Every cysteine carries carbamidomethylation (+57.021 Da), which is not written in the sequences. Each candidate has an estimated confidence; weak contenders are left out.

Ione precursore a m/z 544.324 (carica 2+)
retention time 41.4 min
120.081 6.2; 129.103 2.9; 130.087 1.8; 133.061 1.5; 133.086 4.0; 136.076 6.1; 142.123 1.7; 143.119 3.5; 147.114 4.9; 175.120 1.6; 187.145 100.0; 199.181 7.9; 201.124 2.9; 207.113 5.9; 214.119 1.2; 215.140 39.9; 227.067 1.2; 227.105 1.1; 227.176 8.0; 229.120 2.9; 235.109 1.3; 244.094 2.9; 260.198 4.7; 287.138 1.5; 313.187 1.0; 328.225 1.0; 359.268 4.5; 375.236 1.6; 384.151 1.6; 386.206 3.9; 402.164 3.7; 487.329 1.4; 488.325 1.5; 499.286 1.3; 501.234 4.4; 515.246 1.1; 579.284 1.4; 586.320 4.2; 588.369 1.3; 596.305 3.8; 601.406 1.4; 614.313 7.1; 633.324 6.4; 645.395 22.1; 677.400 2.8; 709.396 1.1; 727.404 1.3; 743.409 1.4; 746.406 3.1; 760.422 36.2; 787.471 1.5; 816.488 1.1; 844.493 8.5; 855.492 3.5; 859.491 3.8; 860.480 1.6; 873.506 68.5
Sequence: TLLDGTQVLK - 0.99
Modified residues: none | Source protein: Leucine-rich repeat neuronal protein 1 (LRRN1, Q6UXK5) | Organism: Homo sapiens | Precursor neutral mass: 1086.633 Da | Stretches of unproven order: T1-L2
Interpreted peaks:
* 147.114 = y1
* 260.198 = y2
* 359.268 = y3
* 487.329 = y4
* 588.369 = y5
* 645.395 = y6
* 760.422 = y7
* 873.506 = y8
* 215.140 = b2
* 328.225 = b3
* 129.103 = y1-H2O
* 130.087 = y1-NH3
* 855.492 = y8-H2O
* 187.145 = a2
* 199.181 = internal-LL-CO
* 201.124 = internal-LD-CO
* 227.176 = internal-LL
* 229.120 = internal-LD
* 287.138 = internal-GTQ
* 386.206 = internal-GTQV
* 402.164 = internal-DGTQ

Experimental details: Sample source (organism): Homo sapiens. The technique used to fragment the peptides was HCD.